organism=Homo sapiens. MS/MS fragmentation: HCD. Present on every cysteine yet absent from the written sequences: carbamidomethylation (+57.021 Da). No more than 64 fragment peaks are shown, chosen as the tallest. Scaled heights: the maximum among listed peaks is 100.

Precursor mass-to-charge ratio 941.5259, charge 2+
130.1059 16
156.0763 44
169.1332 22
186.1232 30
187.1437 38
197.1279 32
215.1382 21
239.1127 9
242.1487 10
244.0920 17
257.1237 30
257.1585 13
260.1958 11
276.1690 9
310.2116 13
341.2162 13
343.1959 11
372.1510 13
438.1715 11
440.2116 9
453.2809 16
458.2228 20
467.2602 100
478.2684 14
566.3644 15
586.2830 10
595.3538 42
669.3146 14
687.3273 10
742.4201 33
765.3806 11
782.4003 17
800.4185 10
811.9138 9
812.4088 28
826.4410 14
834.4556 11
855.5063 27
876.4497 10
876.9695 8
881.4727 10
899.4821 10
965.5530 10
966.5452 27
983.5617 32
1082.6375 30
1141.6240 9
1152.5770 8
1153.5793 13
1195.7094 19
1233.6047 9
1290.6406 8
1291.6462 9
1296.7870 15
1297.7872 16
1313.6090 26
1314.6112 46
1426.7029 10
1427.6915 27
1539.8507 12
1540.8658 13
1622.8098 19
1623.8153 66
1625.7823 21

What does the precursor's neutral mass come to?
1881.037 Da, i.e. (m/z − 1.00728) × 2.

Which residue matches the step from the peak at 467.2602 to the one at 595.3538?
Gap 128.0936: lysine (K), residue mass 128.0950.

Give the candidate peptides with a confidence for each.
TLQDQTLVQIFKPLTH (prob. 99%)

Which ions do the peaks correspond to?
156.0763 (y1) | 187.1437 (a2) | 197.1279 (b2-18) | 215.1382 (b2) | 239.1127 (y2-18) | 242.1487 (internal LQ) | 244.0920 (internal QD) | 257.1237 (y2) | 276.1690 (internal FK) | 341.2162 (internal LVQ) | 343.1959 (b3) | 372.1510 (internal QDQ) | 440.2116 (b4-18) | 458.2228 (b4) | 467.2602 (y4) | 586.2830 (b5) | 595.3538 (y5) | 669.3146 (b6-18) | 687.3273 (b6) | 742.4201 (y6) | 782.4003 (b7-18) | 800.4185 (b7) | 834.4556 (y14^2) | 855.5063 (y7) | 881.4727 (b8-18) | 899.4821 (b8) | 965.5530 (y8-18) | 966.5452 (y8-17) | 983.5617 (y8) | 1082.6375 (y9) | 1195.7094 (y10) | 1539.8507 (y13) | 1540.8658 (y13 isotope)

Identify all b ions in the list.
b2, b3, b4, b5, b6, b7 and b8.

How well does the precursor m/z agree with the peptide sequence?
Calculated m/z 941.5253 implies an error of +0.7 ppm.